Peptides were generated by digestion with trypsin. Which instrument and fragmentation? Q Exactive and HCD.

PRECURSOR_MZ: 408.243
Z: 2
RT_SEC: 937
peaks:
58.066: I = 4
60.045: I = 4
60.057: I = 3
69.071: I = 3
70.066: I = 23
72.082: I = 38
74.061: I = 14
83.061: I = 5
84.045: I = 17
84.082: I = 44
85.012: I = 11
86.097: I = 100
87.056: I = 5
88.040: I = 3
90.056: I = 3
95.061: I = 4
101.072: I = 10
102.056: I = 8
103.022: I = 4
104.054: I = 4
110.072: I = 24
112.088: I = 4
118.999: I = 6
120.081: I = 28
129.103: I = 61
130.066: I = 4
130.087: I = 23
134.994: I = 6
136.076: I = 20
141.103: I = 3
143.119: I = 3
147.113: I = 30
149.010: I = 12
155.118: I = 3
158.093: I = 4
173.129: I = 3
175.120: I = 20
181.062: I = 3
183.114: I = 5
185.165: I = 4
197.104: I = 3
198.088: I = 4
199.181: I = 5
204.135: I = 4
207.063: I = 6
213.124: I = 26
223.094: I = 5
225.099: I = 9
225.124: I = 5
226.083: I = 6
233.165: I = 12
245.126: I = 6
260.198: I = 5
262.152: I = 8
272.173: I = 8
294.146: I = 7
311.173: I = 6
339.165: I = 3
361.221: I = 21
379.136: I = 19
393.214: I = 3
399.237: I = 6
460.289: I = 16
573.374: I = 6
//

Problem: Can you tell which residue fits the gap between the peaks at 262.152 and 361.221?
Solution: Peak-to-peak difference 99.069; matches valine (V), residue mass 99.068.

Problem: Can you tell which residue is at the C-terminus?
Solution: Arginine (R)

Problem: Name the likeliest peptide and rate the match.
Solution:
- QNIVVSR | 99%

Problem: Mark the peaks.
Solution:
60.045	imm S
72.082	imm V
84.045	imm Q-17
86.097	imm L/I
87.056	imm N
101.072	a1
112.088	imm R-17
158.093	y1-17
175.120	y1
225.099	b2-18
226.083	b2-17
245.126	y2-17
262.152	y2
339.165	b3-17
361.221	y3
399.237	parent-18^2
460.289	y4
573.374	y5

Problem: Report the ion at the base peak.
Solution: That peak, m/z 86.097, is imm L/I: the immonium ion of leucine or isoleucine.

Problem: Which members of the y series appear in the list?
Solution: y1, y2, y3, y4 and y5.